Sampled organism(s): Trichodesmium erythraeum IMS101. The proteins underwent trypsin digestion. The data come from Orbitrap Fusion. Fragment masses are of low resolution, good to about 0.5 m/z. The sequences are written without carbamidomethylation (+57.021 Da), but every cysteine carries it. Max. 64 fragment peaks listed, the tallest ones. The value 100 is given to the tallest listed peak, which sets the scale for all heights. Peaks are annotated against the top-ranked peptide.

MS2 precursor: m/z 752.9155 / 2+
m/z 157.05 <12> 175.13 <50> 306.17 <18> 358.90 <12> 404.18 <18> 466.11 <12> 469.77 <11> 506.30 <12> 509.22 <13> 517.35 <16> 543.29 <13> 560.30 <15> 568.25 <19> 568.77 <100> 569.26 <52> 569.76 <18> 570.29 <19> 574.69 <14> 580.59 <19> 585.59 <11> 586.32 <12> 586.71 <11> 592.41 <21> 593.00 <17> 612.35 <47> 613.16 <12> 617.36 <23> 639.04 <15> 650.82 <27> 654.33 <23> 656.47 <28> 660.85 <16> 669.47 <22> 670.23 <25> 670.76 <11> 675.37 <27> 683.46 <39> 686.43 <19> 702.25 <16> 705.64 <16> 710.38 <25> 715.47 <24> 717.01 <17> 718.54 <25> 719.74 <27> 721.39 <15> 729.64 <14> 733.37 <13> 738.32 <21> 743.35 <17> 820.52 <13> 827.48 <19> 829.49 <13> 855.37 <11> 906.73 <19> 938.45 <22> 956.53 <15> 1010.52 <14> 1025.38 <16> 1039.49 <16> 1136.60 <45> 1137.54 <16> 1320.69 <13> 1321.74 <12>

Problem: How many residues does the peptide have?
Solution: Its length is 15 residues.

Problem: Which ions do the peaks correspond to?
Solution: 175.13 = y1+, 404.18 = y4+, 517.35 = y5+, 654.33 = y6+, 938.45 = y9+, 469.77 = y9++, 1039.49 = y10+, 1136.60 = y11+, 568.77 = y11++, 612.35 = y12++, 1320.69 = y13+, 660.85 = y13++, 466.11 = b5+, 738.32 = b8+, 721.39 = b8-NH3+, 710.38 = a8+, 157.05 = y1-H2O+ or a2+, 1137.54 = y11+ M+1, 1321.74 = y13+ M+1

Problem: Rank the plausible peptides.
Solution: LAPSPTGNLHIGTAR (0.99)